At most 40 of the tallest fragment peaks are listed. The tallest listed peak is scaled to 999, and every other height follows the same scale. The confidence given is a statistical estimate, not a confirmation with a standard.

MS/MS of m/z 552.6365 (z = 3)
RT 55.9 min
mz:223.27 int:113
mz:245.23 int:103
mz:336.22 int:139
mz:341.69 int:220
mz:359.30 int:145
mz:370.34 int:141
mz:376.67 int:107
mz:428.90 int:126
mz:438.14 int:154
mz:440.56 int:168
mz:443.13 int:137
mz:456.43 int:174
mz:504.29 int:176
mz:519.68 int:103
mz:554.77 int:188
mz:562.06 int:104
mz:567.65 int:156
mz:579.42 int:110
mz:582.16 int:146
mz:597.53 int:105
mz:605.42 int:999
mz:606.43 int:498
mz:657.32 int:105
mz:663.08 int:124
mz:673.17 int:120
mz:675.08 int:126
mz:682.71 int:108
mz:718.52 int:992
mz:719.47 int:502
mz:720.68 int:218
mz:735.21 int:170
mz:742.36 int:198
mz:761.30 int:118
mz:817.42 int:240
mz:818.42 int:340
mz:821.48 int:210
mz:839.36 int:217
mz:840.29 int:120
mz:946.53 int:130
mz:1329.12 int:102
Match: EKNPQLEVITELSR (0.90)
Precursor mass error: -0.8 ppm
Explained intensity: 52%
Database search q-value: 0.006
Order not shown by the fragments: E1-Q5, E11-R14
Assigned peaks: y2-NH3 = 245.23, y4 = 504.29, b5-H2O = 579.42, b5 = 597.53, y5 = 605.42, y5 isotope = 606.43, y6 = 718.52, y6 isotope = 719.47, y7 = 817.42, b7-H2O = 821.48, b7 = 839.36, b7 isotope = 840.29, y8 = 946.53

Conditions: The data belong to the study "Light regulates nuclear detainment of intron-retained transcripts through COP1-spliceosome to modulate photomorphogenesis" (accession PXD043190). Species of origin: Arabidopsis thaliana. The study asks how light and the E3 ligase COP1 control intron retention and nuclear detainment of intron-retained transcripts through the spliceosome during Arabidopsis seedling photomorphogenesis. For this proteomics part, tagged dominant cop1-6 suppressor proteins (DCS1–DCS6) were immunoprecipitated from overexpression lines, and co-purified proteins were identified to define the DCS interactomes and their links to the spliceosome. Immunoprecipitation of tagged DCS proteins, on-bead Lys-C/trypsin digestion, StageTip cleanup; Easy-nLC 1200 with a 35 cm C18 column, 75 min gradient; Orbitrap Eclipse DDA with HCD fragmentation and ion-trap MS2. Conditions of this sample: genotype: DCS5 overexpression (YFP tag); treatment: immunoprecipitation bait DCS5 (YFP tag). Protease for the digest: trypsin. How were the ions fragmented? By HCD. The fragment scans are low resolution (about ±0.5 m/z).